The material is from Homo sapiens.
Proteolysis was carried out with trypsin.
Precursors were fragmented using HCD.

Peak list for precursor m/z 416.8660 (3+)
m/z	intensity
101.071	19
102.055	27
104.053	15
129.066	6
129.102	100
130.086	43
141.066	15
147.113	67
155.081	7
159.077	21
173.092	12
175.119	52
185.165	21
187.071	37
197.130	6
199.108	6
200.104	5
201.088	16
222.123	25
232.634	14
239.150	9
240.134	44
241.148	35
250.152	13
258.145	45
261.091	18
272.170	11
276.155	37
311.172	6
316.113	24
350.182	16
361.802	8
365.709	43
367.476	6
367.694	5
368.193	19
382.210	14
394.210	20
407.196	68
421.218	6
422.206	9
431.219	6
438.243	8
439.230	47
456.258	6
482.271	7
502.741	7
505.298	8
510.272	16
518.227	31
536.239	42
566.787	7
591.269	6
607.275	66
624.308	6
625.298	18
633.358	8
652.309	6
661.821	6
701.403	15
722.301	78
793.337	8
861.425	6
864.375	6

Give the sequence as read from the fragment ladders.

For the precursor at m/z 416.8660 in charge state 3+, the neutral mass is 1247.576 Da.

y series, C-terminal residue first, counted from water plus a proton (19.018):
y1 147.113: +128.095 = K
y2 276.155: +129.042 = E
y3 407.196: +131.041 = M
y4 536.239: +129.043 = E
y5 607.275: +71.036 = A
y6 722.301: +115.026 = D
y7 793.337: +71.036 = A
y8 864.375: +71.038 = A
Gap from the last y ion to MH+: 384.21 = a gap (residues unknown)

Partial sequence: <384.21>AADAEMEK.

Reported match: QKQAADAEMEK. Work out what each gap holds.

384.21 Da is QKQ, whose residues add up to 384.212.
Total: 1247.582 Da calculated, 1247.576 Da from the precursor.

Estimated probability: 99%
Fragment matches: 101.071 (a1); 102.055 (Imm-E); 104.053 (Imm-M); 129.102 (y1-H2O); 130.086 (y1-NH3); 147.113 (y1); 159.077 (int. AD-CO); 173.092 (int. AE-CO); 187.071 (int. AD); 200.104 (int. QA); 201.088 (int. AE); 239.150 (b2-H2O); 240.134 (b2-NH3); 258.145 (y2-H2O); 261.091 (int. EM); 276.155 (y2); 316.113 (int. DAE); 368.193 (b3-NH3); 407.196 (y3); 438.243 (b4-H2O); 439.230 (b4-NH3); 456.258 (b4); 510.272 (b5-NH3); 518.227 (y4-H2O); 536.239 (y4); 607.275 (y5); 624.308 (b6-H2O); 625.298 (b6-NH3); 722.301 (y6); 793.337 (y7); 864.375 (y8)